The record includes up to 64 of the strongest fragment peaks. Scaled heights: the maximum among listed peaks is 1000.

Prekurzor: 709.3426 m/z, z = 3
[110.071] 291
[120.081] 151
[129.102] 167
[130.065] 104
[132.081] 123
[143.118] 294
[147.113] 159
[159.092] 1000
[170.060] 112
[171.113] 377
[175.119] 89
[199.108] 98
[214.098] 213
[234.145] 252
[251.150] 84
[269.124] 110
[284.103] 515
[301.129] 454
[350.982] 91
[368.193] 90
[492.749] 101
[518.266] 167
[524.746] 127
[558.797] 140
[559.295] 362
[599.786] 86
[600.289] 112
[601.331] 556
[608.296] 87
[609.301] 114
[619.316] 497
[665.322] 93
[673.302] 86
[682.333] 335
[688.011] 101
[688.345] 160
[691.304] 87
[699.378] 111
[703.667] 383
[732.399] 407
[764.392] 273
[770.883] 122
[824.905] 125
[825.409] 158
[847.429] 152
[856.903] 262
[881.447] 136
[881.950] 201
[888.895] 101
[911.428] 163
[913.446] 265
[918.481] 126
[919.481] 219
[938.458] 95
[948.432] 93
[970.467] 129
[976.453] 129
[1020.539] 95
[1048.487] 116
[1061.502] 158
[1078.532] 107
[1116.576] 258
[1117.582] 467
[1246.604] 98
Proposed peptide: WNLGDHELLHM[Oxidation]YPGNVSK
Confidence in the match: 0.99
Not ruled out: n/a
PTMs: oxidation on M11
Mass error: +0.4 ppm
Matched intensity: 58%
Cleavages seen: 10 of 17
Source protein: DNA polymerase subunit gamma-2 (POLG2, Q9UHN1)
Location: 304-321
Fragment matches:
[110.071] 291 Imm-H
[120.081] 151 ?
[129.102] 167 y1-H2O
[130.065] 104 ?
[132.081] 123 ?
[143.118] 294 ?
[147.113] 159 y1
[159.092] 1000 Imm-W
[170.060] 112 ?
[171.113] 377 ?
[175.119] 89 ?
[199.108] 98 ?
[214.098] 213 ?
[234.145] 252 y2
[251.150] 84 int(LH)
[269.124] 110 int(PGN)
[284.103] 515 b2-NH3
[301.129] 454 b2
[350.982] 91 ?
[368.193] 90 int(PGNV)
[492.749] 101 y9-CH4SO^2
[518.266] 167 ?
[524.746] 127 y9^2
[558.797] 140 ?
[559.295] 362 ?
[599.786] 86 b10-NH3^2
[600.289] 112 b10-NH3^2 isotope
[601.331] 556 y6
[608.296] 87 b10^2
[609.301] 114 y16^3
[619.316] 497 ?
[665.322] 93 ?
[673.302] 86 b11-NH3^2
[682.333] 335 ?
[688.011] 101 parent-CH4SO^3
[688.345] 160 parent-CH4SO^3 isotope
[691.304] 87 ?
[699.378] 111 ?
[703.667] 383 parent-NH3^3
[732.399] 407 ?
[764.392] 273 y7
[770.883] 122 y13^2
[824.905] 125 y15-CH4SO^2
[825.409] 158 y15-CH4SO^2 isotope
[847.429] 152 y8-CH4SO
[856.903] 262 y15^2
[881.447] 136 y16-CH4SO^2
[881.950] 201 y16-CH4SO^2 isotope
[888.895] 101 b15-NH3^2
[911.428] 163 y8
[913.446] 265 y16^2
[918.481] 126 ?
[919.481] 219 ?
[938.458] 95 ?
[948.432] 93 ?
[970.467] 129 y17^2
[976.453] 129 ?
[1020.539] 95 ?
[1048.487] 116 y9
[1061.502] 158 b9-NH3
[1078.532] 107 b9
[1116.576] 258 ?
[1117.582] 467 ?
[1246.604] 98 ?
Probable second peptide in the scan: AVEPTWLTASNAR, 2+, precursor 708.37. Ions: 171.113 -> b2; 175.119 -> y1; 518.266 -> y5; 619.316 -> y6; 732.399 -> y7; 918.481 -> y8; 1116.576 -> y10

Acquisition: The sample was sourced from Homo sapiens. Precursor fragmentation: HCD.